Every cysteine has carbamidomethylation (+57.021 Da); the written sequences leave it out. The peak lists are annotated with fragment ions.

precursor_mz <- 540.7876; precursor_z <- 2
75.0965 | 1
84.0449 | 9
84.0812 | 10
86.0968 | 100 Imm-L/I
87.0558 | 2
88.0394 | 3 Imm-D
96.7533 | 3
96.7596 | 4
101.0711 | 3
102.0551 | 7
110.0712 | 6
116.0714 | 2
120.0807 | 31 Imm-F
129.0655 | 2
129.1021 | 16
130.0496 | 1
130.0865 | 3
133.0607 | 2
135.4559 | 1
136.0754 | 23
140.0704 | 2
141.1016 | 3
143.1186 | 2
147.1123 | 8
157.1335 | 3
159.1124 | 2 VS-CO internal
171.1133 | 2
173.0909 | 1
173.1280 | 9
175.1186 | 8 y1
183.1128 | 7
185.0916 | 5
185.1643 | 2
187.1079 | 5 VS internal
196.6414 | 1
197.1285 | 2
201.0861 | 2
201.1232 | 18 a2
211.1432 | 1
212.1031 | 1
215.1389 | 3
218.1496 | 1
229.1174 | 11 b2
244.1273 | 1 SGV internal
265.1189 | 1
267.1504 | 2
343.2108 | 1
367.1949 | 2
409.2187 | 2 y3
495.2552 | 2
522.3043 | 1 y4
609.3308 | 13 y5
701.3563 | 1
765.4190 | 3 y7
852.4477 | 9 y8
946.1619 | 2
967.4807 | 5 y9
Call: IDSGVSLFSR [99%]
PTMs: none
Elemental formula: C47H77N13O16
Matched intensity: 57%
Backbone bonds with an ion: 7 of 9

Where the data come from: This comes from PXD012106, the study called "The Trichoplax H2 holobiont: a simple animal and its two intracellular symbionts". Species: Trichoplax sp. H2. Conditions of this sample: material: whole animals. The proteins underwent trypsin digestion. The peptide ions were fragmented by HCD; the mass spectrometer was Q Exactive.